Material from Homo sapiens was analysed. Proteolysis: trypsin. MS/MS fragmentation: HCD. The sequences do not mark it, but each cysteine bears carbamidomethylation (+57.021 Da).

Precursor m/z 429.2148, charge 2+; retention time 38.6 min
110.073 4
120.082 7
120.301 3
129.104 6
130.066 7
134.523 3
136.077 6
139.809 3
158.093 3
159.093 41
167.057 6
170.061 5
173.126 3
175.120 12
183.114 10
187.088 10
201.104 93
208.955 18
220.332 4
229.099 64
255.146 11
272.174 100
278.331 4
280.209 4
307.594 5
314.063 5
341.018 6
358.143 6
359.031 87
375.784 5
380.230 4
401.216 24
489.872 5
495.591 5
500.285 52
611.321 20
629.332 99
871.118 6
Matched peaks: 272.174 (y2); 629.332 (y5); 201.104 (a1); 229.099 (b1); 500.285 (y4); 159.093 (immonium W); 401.216 (y3); 611.321 (y5-H2O); 175.120 (y1); 255.146 (y2-NH3); 358.143 (b2); 158.093 (y1-NH3)
Suggested sequence: (+42.01)-WEVEPR (99%)
Formula: C39H56N10O12; Theoretical neutral mass: 856.4079 Da; Explained intensity: 69%; Bonds covered: 5 of 5; From protein: Protein-lysine N-methyltransferase EEF2KMT (EEF2KMT, Q96G04); Species: Homo sapiens; Precursor neutral mass: 856.415 Da